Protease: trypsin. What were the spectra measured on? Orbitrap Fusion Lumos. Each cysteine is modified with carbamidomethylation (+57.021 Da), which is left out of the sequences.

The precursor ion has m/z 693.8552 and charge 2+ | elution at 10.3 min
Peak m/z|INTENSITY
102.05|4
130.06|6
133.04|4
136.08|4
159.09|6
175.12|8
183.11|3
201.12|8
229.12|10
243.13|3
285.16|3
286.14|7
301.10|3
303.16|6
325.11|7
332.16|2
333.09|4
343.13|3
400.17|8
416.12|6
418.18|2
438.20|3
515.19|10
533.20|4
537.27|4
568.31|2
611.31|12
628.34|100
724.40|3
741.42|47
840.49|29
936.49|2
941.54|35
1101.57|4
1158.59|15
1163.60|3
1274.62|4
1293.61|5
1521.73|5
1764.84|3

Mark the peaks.
ion	m/z
y1+	175.12
y5+	628.34
y6+	741.42
y7+	840.49
y8+	941.54
y9+	1101.57
y10+	1158.59
b2+	229.12
b3+	286.14
y5-NH3+	611.31
y6-NH3+	724.40
a2+	201.12
int(DGC)	333.09
imm E	102.05
imm C(cam)	133.04

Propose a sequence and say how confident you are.
IDGCTVIPLNER, probability 0.99

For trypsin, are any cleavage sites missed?
There are none.

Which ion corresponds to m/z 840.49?
Peak m/z 840.49 -> y7+: the last 7 residues (VIPLNER), charge 1+.